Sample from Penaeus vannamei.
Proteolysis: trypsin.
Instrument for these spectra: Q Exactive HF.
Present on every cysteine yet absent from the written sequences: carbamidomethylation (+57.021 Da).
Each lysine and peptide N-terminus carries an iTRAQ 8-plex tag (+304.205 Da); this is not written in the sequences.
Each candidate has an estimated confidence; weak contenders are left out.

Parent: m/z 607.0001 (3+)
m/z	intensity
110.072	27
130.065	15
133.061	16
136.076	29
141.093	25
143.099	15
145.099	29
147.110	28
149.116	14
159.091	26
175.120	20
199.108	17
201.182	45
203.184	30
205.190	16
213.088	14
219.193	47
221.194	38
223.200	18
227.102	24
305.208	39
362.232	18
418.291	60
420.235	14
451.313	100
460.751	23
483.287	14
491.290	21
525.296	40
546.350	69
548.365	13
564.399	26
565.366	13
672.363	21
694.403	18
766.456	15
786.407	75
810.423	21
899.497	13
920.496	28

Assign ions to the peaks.
y1 451.313 | b4 786.407 | b2 525.296 | immonium Y 136.076 | y5 920.496 | y5^2 460.751 | b3 672.363 | b1 362.232 | y3 694.403 | y2 565.366 | b5 899.497

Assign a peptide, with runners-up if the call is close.
GYFNLPEENK
ID confidence: high, 99%

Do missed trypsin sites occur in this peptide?
There are none.